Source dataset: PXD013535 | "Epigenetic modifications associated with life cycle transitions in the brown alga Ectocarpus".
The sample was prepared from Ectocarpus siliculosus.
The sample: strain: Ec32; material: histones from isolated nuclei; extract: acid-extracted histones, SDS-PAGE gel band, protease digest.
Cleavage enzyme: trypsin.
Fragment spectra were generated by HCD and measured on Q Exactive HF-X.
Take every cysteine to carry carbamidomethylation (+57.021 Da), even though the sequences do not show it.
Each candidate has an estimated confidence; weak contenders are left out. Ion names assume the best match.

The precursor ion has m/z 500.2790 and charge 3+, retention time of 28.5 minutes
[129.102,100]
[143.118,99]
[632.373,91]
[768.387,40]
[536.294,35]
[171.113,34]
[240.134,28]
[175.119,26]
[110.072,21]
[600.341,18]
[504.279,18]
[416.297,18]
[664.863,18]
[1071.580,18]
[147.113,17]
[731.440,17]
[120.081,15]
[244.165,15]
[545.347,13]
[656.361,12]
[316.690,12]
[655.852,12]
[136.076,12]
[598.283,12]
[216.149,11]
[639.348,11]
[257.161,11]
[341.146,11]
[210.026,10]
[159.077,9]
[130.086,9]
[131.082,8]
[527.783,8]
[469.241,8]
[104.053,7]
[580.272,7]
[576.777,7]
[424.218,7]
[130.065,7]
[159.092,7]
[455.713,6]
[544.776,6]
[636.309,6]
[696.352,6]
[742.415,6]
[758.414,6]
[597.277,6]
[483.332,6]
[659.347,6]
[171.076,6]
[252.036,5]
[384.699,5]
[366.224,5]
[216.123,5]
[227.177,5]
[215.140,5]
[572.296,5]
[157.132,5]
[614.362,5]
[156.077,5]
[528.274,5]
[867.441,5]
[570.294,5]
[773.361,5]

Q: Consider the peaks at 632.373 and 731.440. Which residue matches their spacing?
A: It works out to 99.067, which fits valine (V) (residue mass 99.068).

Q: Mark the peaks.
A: 147.113 y1; 416.297 y3; 545.347 y4; 632.373 y5; 316.690 y5(2+); 731.440 y6; 366.224 y6(2+); 1071.580 y9; 536.294 y9(2+); 600.341 y10(2+); 664.863 y11(2+); 171.113 b2; 639.348 b6; 768.387 b7; 384.699 b7(2+); 129.102 y1-H2O; 130.086 y1-NH3; 614.362 y5-H2O; 527.783 y9-NH3(2+); 655.852 y11-H2O(2+); 143.118 a2; 341.146 internal PNE; 469.241 internal EKPN

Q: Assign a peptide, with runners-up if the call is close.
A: GLEKPNEVSELRK
Match probability: 0.99

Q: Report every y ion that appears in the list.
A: y1, y3, y4, y5, y6, y9, y10 and y11.